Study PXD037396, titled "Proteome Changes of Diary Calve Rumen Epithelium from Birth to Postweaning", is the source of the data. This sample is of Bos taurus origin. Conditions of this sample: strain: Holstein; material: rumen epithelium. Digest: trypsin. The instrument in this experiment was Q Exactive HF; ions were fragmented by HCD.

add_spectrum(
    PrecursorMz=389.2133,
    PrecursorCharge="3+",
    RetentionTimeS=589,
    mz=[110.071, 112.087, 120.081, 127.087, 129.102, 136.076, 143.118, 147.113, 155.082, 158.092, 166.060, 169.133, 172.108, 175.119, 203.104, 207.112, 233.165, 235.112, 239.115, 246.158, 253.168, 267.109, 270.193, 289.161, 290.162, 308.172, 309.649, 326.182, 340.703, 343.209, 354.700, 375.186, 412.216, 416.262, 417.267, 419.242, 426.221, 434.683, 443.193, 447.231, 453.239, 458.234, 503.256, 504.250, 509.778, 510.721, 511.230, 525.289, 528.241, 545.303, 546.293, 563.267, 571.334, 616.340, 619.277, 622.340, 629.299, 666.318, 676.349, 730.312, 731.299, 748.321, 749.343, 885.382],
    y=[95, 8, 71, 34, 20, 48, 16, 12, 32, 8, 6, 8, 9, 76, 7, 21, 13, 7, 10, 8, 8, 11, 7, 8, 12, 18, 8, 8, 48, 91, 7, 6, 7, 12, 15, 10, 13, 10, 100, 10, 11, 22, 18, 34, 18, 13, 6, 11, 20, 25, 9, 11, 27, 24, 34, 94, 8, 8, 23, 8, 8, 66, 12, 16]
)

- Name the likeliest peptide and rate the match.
  FLRPGHDPAR [near certain]

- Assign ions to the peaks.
  110.071 Imm-H, 343.209 y3, 175.119 y1, 120.081 Imm-F, 571.334 b5, 458.234 y4, 509.778 y9++, 417.267 b3, 233.165 a2, 453.239 y8++, 172.108 y3++, 326.182 y3-NH3, 112.087 Imm-R-NH3, 246.158 y2, 158.092 y1-NH3, 354.700 b6++, 412.216 b7++, 375.186 y7++
Apparently also in the isolation window: LGIHEDSQNR, charge 3, m/z 390.19; its peaks: 289.161 y2, 504.250 y4, 619.277 y5, 748.321 y6, 885.382 y7